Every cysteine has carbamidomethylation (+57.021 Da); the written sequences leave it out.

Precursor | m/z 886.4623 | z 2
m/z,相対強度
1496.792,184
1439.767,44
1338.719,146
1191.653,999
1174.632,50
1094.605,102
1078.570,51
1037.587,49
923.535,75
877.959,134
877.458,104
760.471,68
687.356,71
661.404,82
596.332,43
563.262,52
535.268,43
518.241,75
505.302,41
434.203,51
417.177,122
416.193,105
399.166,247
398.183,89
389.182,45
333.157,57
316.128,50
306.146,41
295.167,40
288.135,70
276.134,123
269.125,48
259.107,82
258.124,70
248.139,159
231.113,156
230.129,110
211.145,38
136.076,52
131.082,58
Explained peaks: {"Y immonium": 136.076, "internal-PL": 211.145, "a2": 248.139, "b2-H2O": 258.124, "b2-NH3": 259.107, "internal-PGN": 269.125, "b2": 276.134, "internal-FGT-H2O": 288.135, "y2": 295.167, "internal-FGT": 306.146, "b3-NH3": 316.128, "b3": 333.157, "b4-H2O": 416.193, "b4-NH3": 417.177, "b4": 434.203, "y4": 505.302, "b5-H2O": 563.262, "y10++": 596.332, "y5": 661.404, "internal-PGNYVR": 687.356, "y6": 760.471, "prec-H2O++": 877.458, "prec-NH3++": 877.959, "y7": 923.535, "y8": 1037.587, "y9": 1094.605, "y10-NH3": 1174.632, "y10": 1191.653, "y11": 1338.719, "y12": 1439.767, "y13": 1496.792}
ID: QFGTFPGNYVRPLYL - 99%
Calculated monoisotopic mass: 1770.9093 Da; Bond coverage: 11 of 14; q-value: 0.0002

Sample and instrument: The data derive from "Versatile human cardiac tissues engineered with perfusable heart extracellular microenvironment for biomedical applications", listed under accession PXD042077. The sample was taken from Sus scrofa domesticus. Enzymatic digestion was performed using trypsin. The peptide ions were fragmented by HCD; the mass spectrometer was Q Exactive HF.